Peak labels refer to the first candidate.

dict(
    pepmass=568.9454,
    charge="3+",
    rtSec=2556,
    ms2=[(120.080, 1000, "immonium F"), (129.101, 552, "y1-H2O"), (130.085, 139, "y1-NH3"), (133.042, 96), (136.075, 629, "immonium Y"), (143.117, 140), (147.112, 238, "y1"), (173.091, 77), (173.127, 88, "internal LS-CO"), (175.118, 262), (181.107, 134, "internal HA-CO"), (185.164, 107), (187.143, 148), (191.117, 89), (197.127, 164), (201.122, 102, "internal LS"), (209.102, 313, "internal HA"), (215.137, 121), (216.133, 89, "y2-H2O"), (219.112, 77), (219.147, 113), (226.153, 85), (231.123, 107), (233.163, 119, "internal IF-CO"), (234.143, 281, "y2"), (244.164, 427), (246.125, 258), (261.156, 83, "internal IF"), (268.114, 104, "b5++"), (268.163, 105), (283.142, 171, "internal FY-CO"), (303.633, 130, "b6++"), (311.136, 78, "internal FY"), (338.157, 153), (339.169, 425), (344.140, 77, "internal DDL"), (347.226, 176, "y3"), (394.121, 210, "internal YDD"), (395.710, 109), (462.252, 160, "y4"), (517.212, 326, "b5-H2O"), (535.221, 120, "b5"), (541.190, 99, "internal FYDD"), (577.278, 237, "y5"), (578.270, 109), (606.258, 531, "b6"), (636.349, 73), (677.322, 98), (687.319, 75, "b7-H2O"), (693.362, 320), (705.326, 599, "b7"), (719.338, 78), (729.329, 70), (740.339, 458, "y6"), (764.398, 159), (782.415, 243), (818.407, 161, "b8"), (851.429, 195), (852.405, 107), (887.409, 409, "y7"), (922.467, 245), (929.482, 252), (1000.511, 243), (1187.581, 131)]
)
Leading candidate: DN(-nh3)GKHAVIFYDDLSK
P(correct): 0.70
Precursor neutral mass: 1703.814 Da

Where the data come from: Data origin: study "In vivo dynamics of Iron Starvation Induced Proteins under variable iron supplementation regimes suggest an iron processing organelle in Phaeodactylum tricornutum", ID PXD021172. The biological material was derived from Phaeodactylum tricornutum. Experimental condition: material: cells. Protein digestion was performed with trypsin. Data acquired on Q Exactive Plus.